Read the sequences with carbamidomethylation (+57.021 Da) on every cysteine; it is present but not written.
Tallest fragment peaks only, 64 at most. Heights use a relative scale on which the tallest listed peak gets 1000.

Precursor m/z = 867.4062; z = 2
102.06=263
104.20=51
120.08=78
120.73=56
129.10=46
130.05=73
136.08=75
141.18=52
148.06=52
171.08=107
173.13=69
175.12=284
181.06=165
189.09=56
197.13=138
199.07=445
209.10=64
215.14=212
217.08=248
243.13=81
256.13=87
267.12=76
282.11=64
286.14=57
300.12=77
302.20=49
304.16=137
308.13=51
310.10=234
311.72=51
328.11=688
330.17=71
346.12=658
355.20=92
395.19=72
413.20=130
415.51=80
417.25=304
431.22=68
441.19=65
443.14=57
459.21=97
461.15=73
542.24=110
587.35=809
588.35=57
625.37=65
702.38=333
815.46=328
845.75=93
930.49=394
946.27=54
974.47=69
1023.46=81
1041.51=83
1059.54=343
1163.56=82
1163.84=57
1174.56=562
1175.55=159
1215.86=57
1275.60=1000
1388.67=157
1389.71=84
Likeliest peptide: ESEITDEDIDGILER, near certain
Precursor mass error: -1.4 ppm
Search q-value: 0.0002
Protein's organism: Mus musculus
Observed mass: 1732.798 Da
Residues the ladder does not order: E1-S2, G11-I12
Marked peaks:
a1 102.06
y1 175.12
a2 189.09
internal IT-18 197.13
b2-18 199.07
internal IT 215.14
b2 217.08
internal EI 243.13
internal IDG 286.14
y2 304.16
b3-18 328.11
internal SEI 330.17
b3 346.12
y3 417.25
b4-18 441.19
b4 459.21
internal TDED 461.15
b5-18 542.24
y5 587.35
y6 702.38
y7 815.46
y8 930.49
y9-18 1041.51
y9 1059.54
y10 1174.56
y11 1275.60

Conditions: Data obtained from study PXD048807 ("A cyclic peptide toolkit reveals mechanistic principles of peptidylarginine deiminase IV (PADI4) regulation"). Biological source: Mus musculus. Conditions of this sample: strain: E14 mouse embryonic stem cells; material: cell lysate; genotype: stable expression of human PADI4; extract: cyclic peptide pull-down. Digestion protease: trypsin. Peptides were fragmented with HCD and the spectra were recorded on Q Exactive.